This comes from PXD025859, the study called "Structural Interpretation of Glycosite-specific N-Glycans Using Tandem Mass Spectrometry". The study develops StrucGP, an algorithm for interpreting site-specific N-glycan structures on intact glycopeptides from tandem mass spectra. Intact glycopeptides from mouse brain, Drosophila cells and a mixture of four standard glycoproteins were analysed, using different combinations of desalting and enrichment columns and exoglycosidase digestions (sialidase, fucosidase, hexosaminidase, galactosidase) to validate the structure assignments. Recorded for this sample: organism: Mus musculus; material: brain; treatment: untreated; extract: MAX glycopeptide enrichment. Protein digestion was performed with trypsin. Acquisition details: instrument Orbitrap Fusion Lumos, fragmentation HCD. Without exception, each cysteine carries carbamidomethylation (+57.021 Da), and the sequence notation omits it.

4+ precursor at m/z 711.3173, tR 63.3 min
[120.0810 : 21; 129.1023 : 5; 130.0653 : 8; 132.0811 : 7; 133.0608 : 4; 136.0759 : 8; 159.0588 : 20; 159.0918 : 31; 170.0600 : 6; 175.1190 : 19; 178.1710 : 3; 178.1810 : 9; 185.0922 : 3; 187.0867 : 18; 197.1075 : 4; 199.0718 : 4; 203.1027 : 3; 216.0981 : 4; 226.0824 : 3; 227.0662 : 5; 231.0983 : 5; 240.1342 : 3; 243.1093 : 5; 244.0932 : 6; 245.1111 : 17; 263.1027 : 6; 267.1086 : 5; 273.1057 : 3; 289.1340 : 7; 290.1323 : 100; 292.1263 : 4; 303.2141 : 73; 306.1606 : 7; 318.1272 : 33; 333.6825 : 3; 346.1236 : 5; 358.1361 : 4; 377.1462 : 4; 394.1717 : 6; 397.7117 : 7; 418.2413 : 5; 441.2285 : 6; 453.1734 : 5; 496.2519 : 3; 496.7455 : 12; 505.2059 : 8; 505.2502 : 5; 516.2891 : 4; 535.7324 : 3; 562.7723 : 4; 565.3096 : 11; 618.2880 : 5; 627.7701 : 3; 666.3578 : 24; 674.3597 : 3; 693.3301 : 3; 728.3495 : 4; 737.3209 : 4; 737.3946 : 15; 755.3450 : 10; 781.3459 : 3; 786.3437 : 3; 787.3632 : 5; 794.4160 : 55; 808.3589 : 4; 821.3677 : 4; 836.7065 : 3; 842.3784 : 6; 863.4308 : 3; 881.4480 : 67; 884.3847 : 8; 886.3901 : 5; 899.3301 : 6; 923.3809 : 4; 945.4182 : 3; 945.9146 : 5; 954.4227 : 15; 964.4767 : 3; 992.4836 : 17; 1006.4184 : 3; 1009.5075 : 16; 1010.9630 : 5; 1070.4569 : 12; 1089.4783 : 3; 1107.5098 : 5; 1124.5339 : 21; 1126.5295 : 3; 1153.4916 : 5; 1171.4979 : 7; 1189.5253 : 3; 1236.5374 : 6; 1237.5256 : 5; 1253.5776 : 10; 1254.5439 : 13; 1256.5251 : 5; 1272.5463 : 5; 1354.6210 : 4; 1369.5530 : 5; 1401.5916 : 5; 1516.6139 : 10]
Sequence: MWFDNQIHEADTTEDQSGATFDKR - high, 99%
Mass error: +3.5 ppm | Explained intensity: 70% | Bond coverage: 18 of 23 | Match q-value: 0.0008 | Cleavage: one end was not made by the enzyme
Fragment matches: Imm-F at 120.0810; Imm-W at 159.0918; y1 at 175.1190; int. TT-18 at 185.0922; int. TT at 203.1027; int. QS at 216.0981; int. TE at 231.0983; int. NQ at 243.1093; int. DQ at 244.0932; int. FD at 263.1027; int. HE at 267.1086; a2 at 290.1323; y2 at 303.2141; b2 at 318.1272; y5(2+) at 333.6825; int. TED at 346.1236; int. DNQ at 358.1361; int. FDN at 377.1462; y7(2+) at 397.7117; y3 at 418.2413; y8(2+) at 441.2285; int. HEAD at 453.1734; y9-18(2+) at 496.2519; y9-17(2+) at 496.7455; int. FDNQ at 505.2059; y10(2+) at 562.7723; y4 at 565.3096; y11-18(2+) at 618.2880; b10-18(2+) at 627.7701; y5 at 666.3578; y6 at 737.3946; y7 at 794.4160; y15(2+) at 821.3677; y22(3+) at 842.3784; y8-18 at 863.4308; y8 at 881.4480; y17-18(2+) at 945.4182; y17-17(2+) at 945.9146; y17(2+) at 954.4227; y9-17 at 992.4836; y9 at 1009.5075; y18(2+) at 1010.9630; y10-17 at 1107.5098; y10 at 1124.5339; y21(2+) at 1189.5253; y11 at 1253.5776; b10-18 at 1254.5439; b10 at 1272.5463; y12 at 1354.6210; b11-18 at 1369.5530